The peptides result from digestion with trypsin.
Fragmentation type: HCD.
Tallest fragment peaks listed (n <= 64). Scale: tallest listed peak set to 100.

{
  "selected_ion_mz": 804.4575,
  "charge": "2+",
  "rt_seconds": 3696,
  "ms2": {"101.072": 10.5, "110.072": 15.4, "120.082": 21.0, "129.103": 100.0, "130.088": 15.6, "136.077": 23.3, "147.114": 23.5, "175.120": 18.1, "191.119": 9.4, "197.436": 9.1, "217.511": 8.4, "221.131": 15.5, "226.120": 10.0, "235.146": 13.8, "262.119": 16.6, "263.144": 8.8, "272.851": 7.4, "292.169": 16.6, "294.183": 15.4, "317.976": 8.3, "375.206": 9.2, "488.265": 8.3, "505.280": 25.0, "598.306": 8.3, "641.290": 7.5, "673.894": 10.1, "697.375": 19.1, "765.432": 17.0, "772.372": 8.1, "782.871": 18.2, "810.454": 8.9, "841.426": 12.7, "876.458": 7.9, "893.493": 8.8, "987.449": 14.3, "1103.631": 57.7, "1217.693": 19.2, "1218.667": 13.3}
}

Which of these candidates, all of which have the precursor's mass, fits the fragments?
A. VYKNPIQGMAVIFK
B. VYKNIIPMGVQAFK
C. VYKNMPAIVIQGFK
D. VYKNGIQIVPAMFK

Choice A, VYKNPIQGMAVIFK. Matched b and y ions stand at 8 for A, 6 for B, 6 for C and 6 for D.

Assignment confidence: 0.99
Peaks accounted for: 129.103 = y1-H2O; 1103.631 = y10; 505.280 = b4; 147.114 = y1; 136.077 = Y immonium; 120.082 = F immonium; 1217.693 = y11; 765.432 = y7; 292.169 = int(YK); 130.088 = y1-NH3; 294.183 = y2; 235.146 = a2; 101.072 = Q immonium; 263.144 = b2; 893.493 = y8; 598.306 = int(PIQGMA); 876.458 = y8-NH3